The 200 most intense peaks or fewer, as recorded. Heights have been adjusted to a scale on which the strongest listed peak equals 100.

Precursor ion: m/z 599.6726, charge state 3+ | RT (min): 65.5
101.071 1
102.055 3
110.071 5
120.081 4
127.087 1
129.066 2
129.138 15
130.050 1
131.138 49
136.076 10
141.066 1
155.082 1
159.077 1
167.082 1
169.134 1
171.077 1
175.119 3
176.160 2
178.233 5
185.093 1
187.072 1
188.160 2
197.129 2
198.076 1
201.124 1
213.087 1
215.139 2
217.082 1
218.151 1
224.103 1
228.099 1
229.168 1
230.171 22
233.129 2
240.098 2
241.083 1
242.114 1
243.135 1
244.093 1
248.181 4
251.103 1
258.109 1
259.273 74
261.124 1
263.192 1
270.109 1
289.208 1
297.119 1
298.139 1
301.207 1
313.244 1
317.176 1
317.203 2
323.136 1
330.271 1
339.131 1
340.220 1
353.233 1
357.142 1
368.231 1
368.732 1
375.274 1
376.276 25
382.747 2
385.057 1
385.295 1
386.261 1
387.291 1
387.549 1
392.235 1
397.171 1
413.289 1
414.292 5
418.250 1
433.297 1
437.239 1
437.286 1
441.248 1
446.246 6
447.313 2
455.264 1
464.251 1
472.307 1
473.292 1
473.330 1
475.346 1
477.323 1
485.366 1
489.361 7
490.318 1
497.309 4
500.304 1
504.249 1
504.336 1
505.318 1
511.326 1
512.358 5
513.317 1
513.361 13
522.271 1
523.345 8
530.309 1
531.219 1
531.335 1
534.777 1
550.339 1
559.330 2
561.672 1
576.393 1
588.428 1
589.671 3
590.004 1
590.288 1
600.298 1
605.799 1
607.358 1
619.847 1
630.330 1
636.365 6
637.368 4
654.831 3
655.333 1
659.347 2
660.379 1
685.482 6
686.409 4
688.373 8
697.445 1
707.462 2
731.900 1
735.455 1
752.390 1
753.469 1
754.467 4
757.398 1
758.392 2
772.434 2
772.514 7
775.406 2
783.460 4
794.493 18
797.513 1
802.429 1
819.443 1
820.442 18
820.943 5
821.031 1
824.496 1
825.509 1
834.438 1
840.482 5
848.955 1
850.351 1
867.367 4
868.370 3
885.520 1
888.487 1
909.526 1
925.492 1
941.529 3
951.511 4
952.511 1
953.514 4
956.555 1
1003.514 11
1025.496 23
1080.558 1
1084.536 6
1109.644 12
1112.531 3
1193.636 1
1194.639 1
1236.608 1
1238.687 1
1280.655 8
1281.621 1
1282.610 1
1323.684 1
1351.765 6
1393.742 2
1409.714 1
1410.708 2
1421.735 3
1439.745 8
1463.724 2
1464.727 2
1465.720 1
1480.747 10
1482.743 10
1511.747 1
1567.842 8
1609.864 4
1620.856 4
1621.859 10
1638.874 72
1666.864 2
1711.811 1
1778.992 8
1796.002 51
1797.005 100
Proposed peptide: [TMT6plex]-SELESIDSPVIK[TMT6plex], carrying a sodium ion in place of a proton (+21.982 Da) at an undetermined site (90%)
From protein: Ornithine aminotransferase (rocD, P38021)
Protein positions: 324-335
Neutral mass: 1795.996 Da
Marked peaks:
  376.28 y1+
  489.36 y2+
  588.43 y3+
  685.48 y4+
  772.51 y5+
  909.53 y6+
  455.26 y6++
  1109.64 y8+
  1238.69 y9+
  619.85 y9++
  1351.77 y10+
  317.20 b1+
  446.25 b2+
  559.33 b3+
  688.37 b4+
  775.41 b5+
  888.49 b6+
  1025.50 b7+
  1112.53 b8+
  1421.74 b11+
  731.90 y11-H2O++
  757.40 b5-H2O+
  289.21 a1+
  418.25 a2+
  531.34 a3+
  660.38 a4+
  1084.54 a8+
  1393.74 a11+
  1797.01 prec+
  102.06 imm. E
  230.17 tag ion
  129.14 reporter ion
  131.14 reporter ion

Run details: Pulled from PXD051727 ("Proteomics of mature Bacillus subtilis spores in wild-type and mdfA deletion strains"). The specimen is from Bacillus subtilis PY79. The sample: strain: PY79; material: mature spores; extract: high pH reversed-phase peptide fraction; fraction: 2. The protease used was trypsin. Run on Orbitrap Fusion.